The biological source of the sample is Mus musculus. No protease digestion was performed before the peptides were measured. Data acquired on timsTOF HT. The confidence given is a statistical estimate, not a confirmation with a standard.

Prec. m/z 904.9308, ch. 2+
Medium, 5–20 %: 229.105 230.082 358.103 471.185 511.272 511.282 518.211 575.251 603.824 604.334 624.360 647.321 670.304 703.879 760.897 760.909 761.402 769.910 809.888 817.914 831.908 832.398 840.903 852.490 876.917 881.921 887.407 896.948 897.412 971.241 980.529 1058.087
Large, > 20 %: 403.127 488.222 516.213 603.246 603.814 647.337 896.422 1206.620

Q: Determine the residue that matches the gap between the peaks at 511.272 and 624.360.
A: The gap amounts to 113.088; the matching residue is leucine or isoleucine (L/I) at residue mass 113.084.

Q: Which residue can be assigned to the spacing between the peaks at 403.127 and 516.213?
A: The difference is 113.086, which corresponds to leucine or isoleucine (L/I), residue mass 113.084.

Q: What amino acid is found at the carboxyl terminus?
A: Q, glutamine.

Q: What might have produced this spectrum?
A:
1. [Acetyl]-MDNLSPEEVQLRAHQ, confident

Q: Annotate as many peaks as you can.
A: 511.272 -> y4, 624.360 -> y5, 980.529 -> y8, 1206.620 -> y10, 603.814 -> y10++, 647.337 -> y11++, 703.879 -> y12++, 760.897 -> y13++, 403.127 -> b3, 516.213 -> b4, 603.246 -> b5, 831.908 -> b14++, 809.888 -> y14-NH3++, 488.222 -> a4, 575.251 -> a5, 896.422 -> precursor-NH3++, 761.402 -> y13++ isotope

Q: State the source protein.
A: Synaptosomal-associated protein 23 (Snap23, O09044), residues 1 to 15.

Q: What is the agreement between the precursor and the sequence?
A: That is an error of -2.9 ppm, since the calculated m/z is 904.9334.

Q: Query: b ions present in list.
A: b3, b4, b5 and b14.

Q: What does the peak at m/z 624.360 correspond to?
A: That peak, m/z 624.360, is y5: the last 5 residues (LRAHQ), charge 1+.